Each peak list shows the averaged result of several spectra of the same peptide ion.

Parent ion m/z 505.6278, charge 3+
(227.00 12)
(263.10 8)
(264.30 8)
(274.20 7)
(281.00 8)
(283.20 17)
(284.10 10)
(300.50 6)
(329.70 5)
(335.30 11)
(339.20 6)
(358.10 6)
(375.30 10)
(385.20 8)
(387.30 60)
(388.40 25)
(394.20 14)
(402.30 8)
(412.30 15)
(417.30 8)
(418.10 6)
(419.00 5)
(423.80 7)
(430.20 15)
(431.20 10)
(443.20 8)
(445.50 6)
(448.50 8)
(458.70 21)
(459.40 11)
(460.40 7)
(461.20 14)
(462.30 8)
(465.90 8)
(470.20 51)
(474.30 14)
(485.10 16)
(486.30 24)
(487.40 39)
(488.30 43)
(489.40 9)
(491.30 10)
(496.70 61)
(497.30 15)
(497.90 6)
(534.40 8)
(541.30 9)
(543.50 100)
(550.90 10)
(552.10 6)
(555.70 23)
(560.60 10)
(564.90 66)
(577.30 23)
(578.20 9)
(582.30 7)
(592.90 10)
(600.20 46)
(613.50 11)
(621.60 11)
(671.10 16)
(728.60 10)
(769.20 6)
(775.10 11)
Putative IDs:
  ATGSIFPLQNVLVR (99%)
Modified residues: none; Calculated mass: 1513.8617 Da; Matched intensity: 45%; Backbone bonds with an ion: 8 of 13; Protein match: Small ribosomal subunit protein eS1B (rps102, O94438); Protein positions: 200-213; Protein's organism: Schizosaccharomyces pombe; Order not fixed by the main ion series: A1-I5, P7-L8
Fragment matches: y9^2 = 543.50, b11^2 = 564.90, y3 = 387.30, y8^2 = 470.20, y10^2 or y5 = 600.20, y4 = 486.30, b6 = 577.30, b9^2 = 458.70, b13^2 = 671.10, b5 = 430.20, b8^2 = 394.20, b12^2 = 621.60, b6 iso1 = 578.20, b8-H2O^2 = 385.20, y2 = 274.20, y5-H2O = 582.30

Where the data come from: Origin (species): Schizosaccharomyces pombe. Fragmentation used: CID. Low-resolution MS/MS; allow 0.5 m/z on fragment masses.